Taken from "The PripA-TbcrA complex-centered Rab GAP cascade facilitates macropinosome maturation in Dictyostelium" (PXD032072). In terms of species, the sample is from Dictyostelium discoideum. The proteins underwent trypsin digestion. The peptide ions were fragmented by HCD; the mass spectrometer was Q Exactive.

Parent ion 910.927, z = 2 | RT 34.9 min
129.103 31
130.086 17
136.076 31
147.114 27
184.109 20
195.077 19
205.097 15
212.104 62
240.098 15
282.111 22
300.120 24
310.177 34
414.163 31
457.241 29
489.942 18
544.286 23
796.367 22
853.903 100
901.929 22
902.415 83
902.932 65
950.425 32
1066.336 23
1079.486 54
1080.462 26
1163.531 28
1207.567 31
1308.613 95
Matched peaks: y1+ 147.114; y2+ 310.177; y3+ 457.241; y4+ 544.286; y7+ 950.425; y8+ 1079.486; y9+ 1207.567; y10+ 1308.613; y14++ 853.903; b2+ 212.104; b4+ 414.163; b10+ 1163.531; y1-H2O+ 129.103; y1-NH3+ 130.086; y13-H2O++ 796.367; b2-NH3+ 195.077; b3-NH3+ 282.111; a2+ 184.109; p-H2O++ 901.929; p-NH3++ 902.415; int PSD 300.120; imm(Y) 136.076
Proposed peptides:
- NPSDVTKEEYNSFYK 0.99
Mods: none
Calculated monoisotopic mass: 1819.8265 Da
Species: Dictyostelium discoideum
Residues whose order the peaks leave open: S3-D4, E9-Y10